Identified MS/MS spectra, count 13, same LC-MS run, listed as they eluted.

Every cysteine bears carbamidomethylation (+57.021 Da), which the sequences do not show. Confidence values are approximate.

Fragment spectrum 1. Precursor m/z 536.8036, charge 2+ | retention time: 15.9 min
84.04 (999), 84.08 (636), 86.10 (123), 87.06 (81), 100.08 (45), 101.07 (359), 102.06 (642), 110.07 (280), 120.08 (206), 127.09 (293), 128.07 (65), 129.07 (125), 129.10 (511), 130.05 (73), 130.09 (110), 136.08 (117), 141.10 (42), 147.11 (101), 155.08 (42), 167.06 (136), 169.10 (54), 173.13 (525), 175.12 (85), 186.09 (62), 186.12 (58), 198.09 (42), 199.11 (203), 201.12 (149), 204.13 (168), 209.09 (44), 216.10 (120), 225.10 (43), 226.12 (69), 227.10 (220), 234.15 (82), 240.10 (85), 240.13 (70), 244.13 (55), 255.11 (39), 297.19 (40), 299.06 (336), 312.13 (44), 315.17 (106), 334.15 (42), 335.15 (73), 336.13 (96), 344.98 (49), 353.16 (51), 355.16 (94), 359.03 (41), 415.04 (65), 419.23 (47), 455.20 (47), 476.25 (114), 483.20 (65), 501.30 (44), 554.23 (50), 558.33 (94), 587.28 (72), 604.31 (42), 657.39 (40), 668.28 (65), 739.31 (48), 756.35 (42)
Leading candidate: TVTNVGPAVSK
Reliability: 0.90
Molecular formula: C46H81N13O16
Matched intensity: 26%
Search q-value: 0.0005
Fragment matches:
- immonium K-NH3, 84.08
- immonium N, 87.06
- y1-H2O, 129.10
- y1-NH3, 130.09
- y1, 147.11
- a2, 173.13
- b2, 201.12
- y2, 234.15
- y5, 501.30
- y6, 558.33
- y7, 657.39

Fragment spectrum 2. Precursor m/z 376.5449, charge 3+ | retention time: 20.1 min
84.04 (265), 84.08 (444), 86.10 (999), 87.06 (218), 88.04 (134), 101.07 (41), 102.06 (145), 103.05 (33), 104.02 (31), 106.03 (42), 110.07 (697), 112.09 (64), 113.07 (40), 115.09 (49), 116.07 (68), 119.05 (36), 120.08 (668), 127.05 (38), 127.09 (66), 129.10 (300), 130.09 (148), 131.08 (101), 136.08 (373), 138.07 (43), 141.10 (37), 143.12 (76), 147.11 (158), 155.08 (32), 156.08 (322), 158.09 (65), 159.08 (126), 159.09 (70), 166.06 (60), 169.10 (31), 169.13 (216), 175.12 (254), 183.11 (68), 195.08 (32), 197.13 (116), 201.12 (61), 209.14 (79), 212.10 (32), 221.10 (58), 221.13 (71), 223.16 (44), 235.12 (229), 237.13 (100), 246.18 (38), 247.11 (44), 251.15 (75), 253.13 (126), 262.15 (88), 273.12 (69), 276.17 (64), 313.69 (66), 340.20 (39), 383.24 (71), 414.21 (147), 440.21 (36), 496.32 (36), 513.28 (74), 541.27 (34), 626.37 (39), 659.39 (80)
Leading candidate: TGNPVYLHVK
Reliability: 0.99
Molecular formula: C52H82N14O14
Matched intensity: 48%
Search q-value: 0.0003
Fragment matches:
- immonium K-NH3, 84.08
- immonium L/I, 86.10
- immonium N, 87.06
- immonium H, 110.07
- y1-H2O, 129.10
- y1-NH3, 130.09
- a2, 131.08
- immonium Y, 136.08
- y1, 147.11
- b2, 159.08
- y2, 246.18
- b3, 273.12
- y3, 383.24
- int. YLH, 414.21
- y4, 496.32
- int. VYLH, 513.28
- y5, 659.39

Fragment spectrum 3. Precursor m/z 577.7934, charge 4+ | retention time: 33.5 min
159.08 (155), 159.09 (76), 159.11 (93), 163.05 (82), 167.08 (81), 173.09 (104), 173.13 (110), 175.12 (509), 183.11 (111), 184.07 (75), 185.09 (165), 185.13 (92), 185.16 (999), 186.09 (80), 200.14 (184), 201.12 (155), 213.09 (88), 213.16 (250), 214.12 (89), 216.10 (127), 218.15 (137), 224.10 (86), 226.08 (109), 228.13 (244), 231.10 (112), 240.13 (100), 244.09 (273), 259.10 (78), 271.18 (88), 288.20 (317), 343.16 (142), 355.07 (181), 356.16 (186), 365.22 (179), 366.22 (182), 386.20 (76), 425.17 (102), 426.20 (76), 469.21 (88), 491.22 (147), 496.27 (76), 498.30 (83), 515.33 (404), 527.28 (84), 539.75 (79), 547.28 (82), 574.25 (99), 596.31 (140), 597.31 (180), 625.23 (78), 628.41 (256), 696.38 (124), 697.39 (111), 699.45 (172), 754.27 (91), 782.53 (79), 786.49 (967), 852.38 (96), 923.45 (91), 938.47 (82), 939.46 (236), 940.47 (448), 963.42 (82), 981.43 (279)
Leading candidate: VKEDHDGAEPSGNSVSAINLIR
Reliability: 0.90
Molecular formula: C96H158N30O36
Matched intensity: 38%
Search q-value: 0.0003
Fragment matches:
- y1, 175.12
- int. DGA, 244.09
- int. SGN, 259.10
- y2-NH3, 271.18
- y2, 288.20
- int. PSGN, 356.16
- int. SAIN, 386.20
- b9 2+, 491.22
- y4-NH3, 498.30
- y4, 515.33
- b10 2+, 539.75
- b11-H2O 2+, 574.25
- y5, 628.41
- y6, 699.45
- y7, 786.49
- b8, 852.38
- b9-H2O, 963.42
- b9, 981.43

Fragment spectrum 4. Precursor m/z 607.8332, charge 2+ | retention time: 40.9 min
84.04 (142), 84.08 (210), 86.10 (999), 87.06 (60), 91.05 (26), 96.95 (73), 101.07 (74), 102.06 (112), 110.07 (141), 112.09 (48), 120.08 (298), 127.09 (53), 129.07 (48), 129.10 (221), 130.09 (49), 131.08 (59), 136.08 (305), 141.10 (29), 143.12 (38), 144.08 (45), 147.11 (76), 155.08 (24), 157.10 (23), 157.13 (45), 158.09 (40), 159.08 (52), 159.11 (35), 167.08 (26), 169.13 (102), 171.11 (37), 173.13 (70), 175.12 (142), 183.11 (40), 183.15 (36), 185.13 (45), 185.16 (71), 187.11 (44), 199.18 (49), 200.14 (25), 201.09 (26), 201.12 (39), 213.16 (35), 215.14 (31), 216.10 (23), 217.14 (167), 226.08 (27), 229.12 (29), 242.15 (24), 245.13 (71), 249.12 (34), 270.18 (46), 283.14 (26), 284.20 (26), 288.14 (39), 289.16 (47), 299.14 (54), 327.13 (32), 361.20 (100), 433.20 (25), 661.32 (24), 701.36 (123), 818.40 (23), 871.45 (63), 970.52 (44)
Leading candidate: IMVGLPSVENR
Reliability: 0.95
Molecular formula: C52H91N15O16S
Matched intensity: 41%
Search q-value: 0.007
Fragment matches:
- immonium E-H2O, 84.04
- immonium L/I, 86.10
- immonium N, 87.06
- immonium E, 102.06
- immonium R-NH3, 112.09
- y1-NH3, 158.09
- y1, 175.12
- a2, 217.14
- b2, 245.13
- int. VGL, 270.18
- int. MVG, 288.14
- y2, 289.16
- y6, 701.36
- y8, 871.45
- y9, 970.52

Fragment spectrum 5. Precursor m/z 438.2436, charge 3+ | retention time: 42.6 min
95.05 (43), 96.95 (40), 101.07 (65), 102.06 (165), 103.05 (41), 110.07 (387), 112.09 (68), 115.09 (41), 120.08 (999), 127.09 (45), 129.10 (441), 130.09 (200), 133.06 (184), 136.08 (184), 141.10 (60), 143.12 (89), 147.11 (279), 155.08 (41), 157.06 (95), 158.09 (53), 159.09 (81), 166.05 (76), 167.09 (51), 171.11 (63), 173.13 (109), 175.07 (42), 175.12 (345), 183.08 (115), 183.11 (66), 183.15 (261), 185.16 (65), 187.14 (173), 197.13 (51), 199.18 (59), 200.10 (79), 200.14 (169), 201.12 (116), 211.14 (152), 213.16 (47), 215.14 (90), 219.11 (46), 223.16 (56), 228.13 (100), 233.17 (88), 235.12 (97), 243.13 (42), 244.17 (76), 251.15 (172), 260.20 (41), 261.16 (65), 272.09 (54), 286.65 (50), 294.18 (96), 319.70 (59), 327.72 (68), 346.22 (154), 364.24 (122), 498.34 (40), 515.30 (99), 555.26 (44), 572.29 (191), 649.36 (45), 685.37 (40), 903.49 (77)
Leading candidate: AQPLFAIPHYR
Reliability: 0.99
Molecular formula: C63H93N17O14
Matched intensity: 35%
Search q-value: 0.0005
Fragment matches:
- immonium Q, 101.07
- immonium H, 110.07
- immonium R-NH3, 112.09
- immonium F, 120.08
- immonium Y, 136.08
- y1-NH3, 158.09
- y1, 175.12
- b2-NH3, 183.08
- b2, 200.10
- y4 2+, 286.65
- y4-NH3, 555.26
- y4, 572.29
- y7, 903.49

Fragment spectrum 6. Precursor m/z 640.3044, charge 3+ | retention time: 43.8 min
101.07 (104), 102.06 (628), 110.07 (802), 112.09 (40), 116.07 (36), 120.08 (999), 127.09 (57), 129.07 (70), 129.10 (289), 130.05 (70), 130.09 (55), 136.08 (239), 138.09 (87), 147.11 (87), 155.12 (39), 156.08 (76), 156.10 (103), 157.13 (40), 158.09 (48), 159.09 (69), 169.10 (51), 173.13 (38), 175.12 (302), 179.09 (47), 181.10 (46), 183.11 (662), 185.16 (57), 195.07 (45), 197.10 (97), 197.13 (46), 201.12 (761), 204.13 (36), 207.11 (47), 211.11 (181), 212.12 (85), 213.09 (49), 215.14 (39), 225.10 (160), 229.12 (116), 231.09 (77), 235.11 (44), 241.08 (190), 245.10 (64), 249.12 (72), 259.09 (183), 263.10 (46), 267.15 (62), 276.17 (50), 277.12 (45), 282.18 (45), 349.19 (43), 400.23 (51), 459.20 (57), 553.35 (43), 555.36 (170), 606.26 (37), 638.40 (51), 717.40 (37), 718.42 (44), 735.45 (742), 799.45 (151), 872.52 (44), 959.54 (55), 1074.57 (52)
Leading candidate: EVEEFFDSHPM(+15.99)PAIVR
Reliability: 0.90
Molecular formula: C86H127N21O27S
Matched intensity: 66%
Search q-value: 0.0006
Fragment matches:
- a1, 102.06
- immonium H, 110.07
- immonium R-NH3, 112.09
- immonium F, 120.08
- y1-NH3, 158.09
- int. PA, 169.10
- y1, 175.12
- int. SH-CO, 197.10
- a2, 201.12
- b2-H2O, 211.11
- int. SH, 225.10
- b2, 229.12
- int. FD-CO, 235.11
- int. EE-H2O, 241.08
- int. PM(+15.99), 245.10
- int. EF-CO, 249.12
- int. EE, 259.09
- int. FD, 263.10
- int. EF, 277.12
- int. PAI, 282.18
- y7 2+, 400.23
- y5, 555.36
- y6-CH4SO, 638.40
- y7-CH4SO, 735.45
- y7, 799.45
- y9-CH4SO, 959.54
- y10-CH4SO, 1074.57

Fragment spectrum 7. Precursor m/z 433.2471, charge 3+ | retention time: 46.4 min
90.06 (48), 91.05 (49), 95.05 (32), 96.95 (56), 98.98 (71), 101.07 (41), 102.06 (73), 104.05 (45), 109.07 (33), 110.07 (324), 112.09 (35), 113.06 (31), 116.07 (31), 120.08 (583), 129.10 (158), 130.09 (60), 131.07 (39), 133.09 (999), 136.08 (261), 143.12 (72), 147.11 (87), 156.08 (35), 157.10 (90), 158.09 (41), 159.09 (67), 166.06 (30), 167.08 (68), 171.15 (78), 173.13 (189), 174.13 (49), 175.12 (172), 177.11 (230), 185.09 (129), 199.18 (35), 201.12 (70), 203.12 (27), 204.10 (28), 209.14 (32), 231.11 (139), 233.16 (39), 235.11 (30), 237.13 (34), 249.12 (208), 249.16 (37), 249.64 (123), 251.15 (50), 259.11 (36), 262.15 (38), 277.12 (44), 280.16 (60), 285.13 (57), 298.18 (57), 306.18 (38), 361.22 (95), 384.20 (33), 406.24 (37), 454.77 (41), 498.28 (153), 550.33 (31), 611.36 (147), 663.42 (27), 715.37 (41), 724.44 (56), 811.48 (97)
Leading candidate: EFIPSILHVSR
Reliability: 0.99
Molecular formula: C60H96N16O16
Matched intensity: 39%
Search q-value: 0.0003
Fragment matches:
- a1, 102.06
- immonium H, 110.07
- immonium R-NH3, 112.09
- immonium F, 120.08
- y1-NH3, 158.09
- y1, 175.12
- a2, 249.12
- y4 2+, 249.64
- b2-H2O, 259.11
- y2, 262.15
- b2, 277.12
- int. IPS-H2O, 280.16
- int. IPS, 298.18
- y5 2+, 306.18
- y3, 361.22
- y7 2+, 406.24
- y8 2+, 454.77
- y4, 498.28
- y5, 611.36
- y6, 724.44
- y7, 811.48

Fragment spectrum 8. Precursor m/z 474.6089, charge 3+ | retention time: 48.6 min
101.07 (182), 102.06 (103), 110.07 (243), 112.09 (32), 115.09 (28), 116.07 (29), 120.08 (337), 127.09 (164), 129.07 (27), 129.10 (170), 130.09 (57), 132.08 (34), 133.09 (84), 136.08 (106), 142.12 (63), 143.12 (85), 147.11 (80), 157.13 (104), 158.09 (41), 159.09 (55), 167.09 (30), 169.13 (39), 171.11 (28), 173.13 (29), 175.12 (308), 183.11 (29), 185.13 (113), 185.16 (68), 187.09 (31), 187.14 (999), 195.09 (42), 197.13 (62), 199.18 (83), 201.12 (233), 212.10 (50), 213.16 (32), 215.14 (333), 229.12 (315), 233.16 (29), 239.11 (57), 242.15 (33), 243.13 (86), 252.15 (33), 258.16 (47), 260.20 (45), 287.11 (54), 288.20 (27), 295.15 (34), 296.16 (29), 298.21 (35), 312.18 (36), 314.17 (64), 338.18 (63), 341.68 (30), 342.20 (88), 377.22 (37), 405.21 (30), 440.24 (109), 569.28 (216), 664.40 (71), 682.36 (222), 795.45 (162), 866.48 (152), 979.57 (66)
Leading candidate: TLVELALIEQHR
Reliability: 0.99
Molecular formula: C63H108N18O19
Matched intensity: 67%
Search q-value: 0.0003
Fragment matches:
- immonium Q, 101.07
- immonium E, 102.06
- immonium H, 110.07
- immonium R-NH3, 112.09
- int. LA-CO, 157.13
- y1-NH3, 158.09
- y1, 175.12
- int. LA, 185.13
- int. LV-CO, 185.16
- a2, 187.14
- b2-H2O, 197.13
- int. VE-CO, 201.12
- int. LV, 213.16
- b2, 215.14
- int. VE, 229.12
- int. EL, 243.13
- y2-NH3, 295.15
- int. ELA-H2O, 296.16
- int. LAL, 298.21
- y2, 312.18
- int. ELA, 314.17
- y5 2+, 341.68
- int. LVE, 342.20
- y3, 440.24
- y4, 569.28
- y5, 682.36
- y6, 795.45
- y7, 866.48
- y8, 979.57

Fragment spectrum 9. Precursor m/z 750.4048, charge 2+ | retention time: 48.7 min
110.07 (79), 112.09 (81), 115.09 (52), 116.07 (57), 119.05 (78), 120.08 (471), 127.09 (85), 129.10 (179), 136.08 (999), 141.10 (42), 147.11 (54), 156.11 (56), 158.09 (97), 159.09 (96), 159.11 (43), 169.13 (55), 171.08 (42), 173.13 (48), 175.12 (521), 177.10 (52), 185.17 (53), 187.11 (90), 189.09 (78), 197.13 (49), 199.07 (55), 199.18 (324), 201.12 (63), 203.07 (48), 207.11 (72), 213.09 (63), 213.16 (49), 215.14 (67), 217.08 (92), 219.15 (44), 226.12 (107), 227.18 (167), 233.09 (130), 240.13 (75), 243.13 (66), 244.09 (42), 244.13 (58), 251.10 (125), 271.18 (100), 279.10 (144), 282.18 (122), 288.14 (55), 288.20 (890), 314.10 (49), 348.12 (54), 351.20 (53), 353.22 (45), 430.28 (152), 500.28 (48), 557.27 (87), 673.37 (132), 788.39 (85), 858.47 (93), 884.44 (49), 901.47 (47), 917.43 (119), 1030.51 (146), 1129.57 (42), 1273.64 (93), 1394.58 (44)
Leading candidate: LLGSVLEDQDAALR
Reliability: 0.99
Molecular formula: C64H110N18O23
Matched intensity: 40%
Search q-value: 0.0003
Fragment matches:
- immonium R-NH3, 112.09
- y1-NH3, 158.09
- y1, 175.12
- a2, 199.18
- int. GSV-H2O, 226.12
- b2, 227.18
- int. GSV, 244.13
- y2-NH3, 271.18
- y2, 288.20
- b4-H2O, 353.22
- y4, 430.28
- y6, 673.37
- y7, 788.39
- y8, 917.43
- y9, 1030.51
- y12, 1273.64

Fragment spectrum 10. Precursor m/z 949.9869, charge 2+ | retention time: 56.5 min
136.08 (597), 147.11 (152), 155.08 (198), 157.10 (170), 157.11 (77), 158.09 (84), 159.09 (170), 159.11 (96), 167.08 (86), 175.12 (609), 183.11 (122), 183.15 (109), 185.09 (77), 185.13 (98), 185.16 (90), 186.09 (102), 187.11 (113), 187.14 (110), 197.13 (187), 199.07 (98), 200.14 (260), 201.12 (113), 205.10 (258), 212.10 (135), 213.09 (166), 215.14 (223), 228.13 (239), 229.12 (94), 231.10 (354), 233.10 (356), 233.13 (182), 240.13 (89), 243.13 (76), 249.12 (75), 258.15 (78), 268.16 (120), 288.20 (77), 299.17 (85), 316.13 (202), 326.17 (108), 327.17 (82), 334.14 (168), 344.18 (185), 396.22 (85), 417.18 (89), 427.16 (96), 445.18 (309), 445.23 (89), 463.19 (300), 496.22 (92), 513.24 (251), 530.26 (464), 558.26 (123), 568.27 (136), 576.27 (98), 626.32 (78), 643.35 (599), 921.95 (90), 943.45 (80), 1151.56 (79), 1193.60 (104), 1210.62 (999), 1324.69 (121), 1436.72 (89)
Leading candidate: TMTEIIPGLQGDIPGNSR
Reliability: 0.99
Molecular formula: C80H135N23O28S
Matched intensity: 63%
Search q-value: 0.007
Fragment matches:
- int. PG, 155.08
- y1-H2O, 157.11
- y1-NH3, 158.09
- y1, 175.12
- int. QG, 186.09
- int. DI-CO, 201.12
- a2, 205.10
- int. TE-H2O, 213.09
- int. EI-CO, 215.14
- int. DI, 229.12
- int. TE, 231.10
- b2, 233.10
- int. EI, 243.13
- int. IPG, 268.16
- int. GLQ, 299.17
- b3-H2O, 316.13
- int. DIP, 326.17
- b3, 334.14
- int. TEI, 344.18
- int. PGLQ, 396.22
- b4-H2O, 445.18
- b4, 463.19
- y5-NH3, 513.24
- y5, 530.26
- b5-H2O, 558.26
- int. PGLQGD, 568.27
- b5, 576.27
- y6-NH3, 626.32
- y6, 643.35
- y9, 943.45
- y12-NH3, 1193.60
- y12, 1210.62

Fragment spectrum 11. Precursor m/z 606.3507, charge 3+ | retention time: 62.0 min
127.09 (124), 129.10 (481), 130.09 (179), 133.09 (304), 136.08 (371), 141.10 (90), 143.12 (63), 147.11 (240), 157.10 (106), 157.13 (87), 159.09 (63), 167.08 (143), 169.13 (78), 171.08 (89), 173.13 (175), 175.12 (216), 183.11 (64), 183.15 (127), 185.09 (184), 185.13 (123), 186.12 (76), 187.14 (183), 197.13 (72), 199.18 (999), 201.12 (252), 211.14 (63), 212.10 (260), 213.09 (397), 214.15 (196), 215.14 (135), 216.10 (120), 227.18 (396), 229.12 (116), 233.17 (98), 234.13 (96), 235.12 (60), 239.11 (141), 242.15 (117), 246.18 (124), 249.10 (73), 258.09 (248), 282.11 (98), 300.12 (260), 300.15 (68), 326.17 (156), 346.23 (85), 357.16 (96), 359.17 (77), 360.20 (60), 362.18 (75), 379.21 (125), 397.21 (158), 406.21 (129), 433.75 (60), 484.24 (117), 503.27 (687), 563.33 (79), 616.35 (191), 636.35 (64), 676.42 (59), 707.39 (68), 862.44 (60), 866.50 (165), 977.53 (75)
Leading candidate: ILSPDLAIQHILPCVK
Reliability: 0.90
Molecular formula: C83H141N21O22S
Matched intensity: 44%
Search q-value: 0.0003
Fragment matches:
- y1-H2O, 129.10
- y1-NH3, 130.09
- y1, 147.11
- a2, 199.18
- b2, 227.18
- y2, 246.18
- int. SPD-H2O, 282.11
- int. SPD, 300.12
- int. DLA, 300.15
- int. PDL, 326.17
- int. PCV, 357.16
- int. IQH, 379.21
- int. PDLA, 397.21
- y3, 406.21
- y7 2+, 433.75
- y4, 503.27
- y5, 616.35
- y7, 866.50
- y8-NH3, 977.53

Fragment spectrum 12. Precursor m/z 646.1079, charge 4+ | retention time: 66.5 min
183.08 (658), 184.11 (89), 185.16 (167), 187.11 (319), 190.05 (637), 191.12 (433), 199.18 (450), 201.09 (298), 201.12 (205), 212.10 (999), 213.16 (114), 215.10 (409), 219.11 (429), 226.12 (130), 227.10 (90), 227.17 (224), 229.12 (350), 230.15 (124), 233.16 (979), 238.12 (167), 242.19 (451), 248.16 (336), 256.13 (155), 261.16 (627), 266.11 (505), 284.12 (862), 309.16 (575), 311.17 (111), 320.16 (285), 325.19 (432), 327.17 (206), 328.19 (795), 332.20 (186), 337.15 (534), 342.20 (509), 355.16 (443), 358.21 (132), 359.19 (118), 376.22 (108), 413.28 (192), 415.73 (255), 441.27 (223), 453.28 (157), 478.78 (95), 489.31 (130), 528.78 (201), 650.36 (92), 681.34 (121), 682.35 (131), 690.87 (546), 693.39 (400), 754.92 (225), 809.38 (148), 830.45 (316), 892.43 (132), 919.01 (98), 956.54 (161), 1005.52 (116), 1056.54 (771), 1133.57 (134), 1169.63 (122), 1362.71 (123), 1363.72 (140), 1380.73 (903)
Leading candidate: EATAFLLDVLKPNLPEHGFLQTK
Reliability: 0.99
Molecular formula: C120H189N29O34
Matched intensity: 49%
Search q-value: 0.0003
Fragment matches:
- b2-H2O, 183.08
- b2, 201.09
- y2-H2O, 230.15
- y2, 248.16
- b3-H2O, 284.12
- int. TAF, 320.16
- int. PNL, 325.19
- int. LDV, 328.19
- int. AFL, 332.20
- int. LLD, 342.20
- b4-H2O, 355.16
- y3-H2O, 358.21
- y3-NH3, 359.19
- y3, 376.22
- y7 2+, 415.73
- int. LLDV, 441.27
- int. LKPN, 453.28
- y9 2+, 528.78
- y17 3+, 650.36
- int. PEHGFL, 681.34
- y12-NH3 2+, 682.35
- y12 2+, 690.87
- y6, 693.39
- y13 2+, 754.92
- y7, 830.45
- y9, 1056.54
- y10, 1169.63
- y12-H2O, 1362.71
- y12-H2O isotope, 1363.72
- y12, 1380.73

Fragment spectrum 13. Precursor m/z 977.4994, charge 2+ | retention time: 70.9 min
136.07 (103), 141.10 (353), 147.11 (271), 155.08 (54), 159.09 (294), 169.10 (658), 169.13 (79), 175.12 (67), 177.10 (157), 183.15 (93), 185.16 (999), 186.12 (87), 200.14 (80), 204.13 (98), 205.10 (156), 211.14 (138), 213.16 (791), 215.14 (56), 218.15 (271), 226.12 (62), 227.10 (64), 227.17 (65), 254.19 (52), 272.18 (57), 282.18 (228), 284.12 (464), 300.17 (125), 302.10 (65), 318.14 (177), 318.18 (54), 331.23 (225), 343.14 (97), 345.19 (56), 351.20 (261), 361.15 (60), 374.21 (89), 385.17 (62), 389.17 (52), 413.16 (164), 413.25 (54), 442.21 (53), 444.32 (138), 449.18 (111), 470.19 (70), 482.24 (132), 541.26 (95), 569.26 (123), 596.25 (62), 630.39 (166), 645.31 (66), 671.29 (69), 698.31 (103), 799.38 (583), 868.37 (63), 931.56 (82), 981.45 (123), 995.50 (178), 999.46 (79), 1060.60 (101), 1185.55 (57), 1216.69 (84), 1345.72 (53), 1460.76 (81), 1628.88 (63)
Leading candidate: GFLPAICSLPVPGYMFGK
Reliability: 0.99
Molecular formula: C93H140N20O22S2
Matched intensity: 30%
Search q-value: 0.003
Fragment matches:
- immonium Y, 136.07
- y1, 147.11
- a2, 177.10
- y2-H2O, 186.12
- y2, 204.13
- b2, 205.10
- int. LPA, 282.18
- b3-H2O, 300.17
- int. PGY, 318.14
- b3, 318.18
- int. ICS-H2O, 343.14
- y3, 351.20
- int. ICS, 361.15
- int. PAIC, 442.21
- int. PGYM, 449.18
- y4, 482.24
- int. PGYMF, 596.25
- y5, 645.31
- y7, 799.38
- y9, 995.50
Probable second peptide in the scan: VILPADEGVESTIWLLAK, charge 2, m/z 977.55; its peaks: b2 213.16, y2 218.15, y3 331.23, y4 444.32, y5 630.39, y8 931.56, y9 1060.60, y11 1216.69, y12 1345.72, y13 1460.76

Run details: Proteolysis: trypsin. Fragmented by HCD.